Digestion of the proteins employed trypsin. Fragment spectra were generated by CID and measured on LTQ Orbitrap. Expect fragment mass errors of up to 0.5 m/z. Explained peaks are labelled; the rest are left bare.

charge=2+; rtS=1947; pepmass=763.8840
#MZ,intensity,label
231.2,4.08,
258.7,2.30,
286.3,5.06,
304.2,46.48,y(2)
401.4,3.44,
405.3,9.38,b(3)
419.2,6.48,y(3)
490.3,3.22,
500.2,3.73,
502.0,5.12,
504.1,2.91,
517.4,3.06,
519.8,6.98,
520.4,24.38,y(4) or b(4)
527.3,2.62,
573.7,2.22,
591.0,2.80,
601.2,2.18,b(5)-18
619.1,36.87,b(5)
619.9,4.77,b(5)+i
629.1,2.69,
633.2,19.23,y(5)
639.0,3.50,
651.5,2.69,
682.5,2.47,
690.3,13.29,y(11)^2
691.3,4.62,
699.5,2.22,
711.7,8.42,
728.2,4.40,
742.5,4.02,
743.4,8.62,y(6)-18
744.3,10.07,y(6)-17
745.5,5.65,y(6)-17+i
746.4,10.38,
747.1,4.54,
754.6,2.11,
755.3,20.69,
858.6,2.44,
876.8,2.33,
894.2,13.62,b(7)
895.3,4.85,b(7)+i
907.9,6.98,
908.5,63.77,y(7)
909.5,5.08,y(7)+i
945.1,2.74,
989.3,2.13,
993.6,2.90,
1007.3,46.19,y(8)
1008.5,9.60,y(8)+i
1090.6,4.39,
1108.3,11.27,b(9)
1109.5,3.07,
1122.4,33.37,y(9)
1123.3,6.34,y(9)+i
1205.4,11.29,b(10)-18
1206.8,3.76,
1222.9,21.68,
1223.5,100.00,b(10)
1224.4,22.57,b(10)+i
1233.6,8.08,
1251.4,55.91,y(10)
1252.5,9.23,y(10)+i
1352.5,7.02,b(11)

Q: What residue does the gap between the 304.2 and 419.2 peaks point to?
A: The gap is 115.0, which matches aspartate (D), residue mass 115.0.

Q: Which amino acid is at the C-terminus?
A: Arginine, R.

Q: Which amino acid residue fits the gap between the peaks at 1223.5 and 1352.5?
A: With a residue mass of 129.0, glutamate (E) matches the gap of 129.0.

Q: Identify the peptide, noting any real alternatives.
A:
#1 FKEDVFQLTDER | 0.99

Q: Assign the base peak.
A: Ion: b(10). m/z: 1223.5. Corresponds to the first 10 residues (FKEDVFQLTD), charge 1+.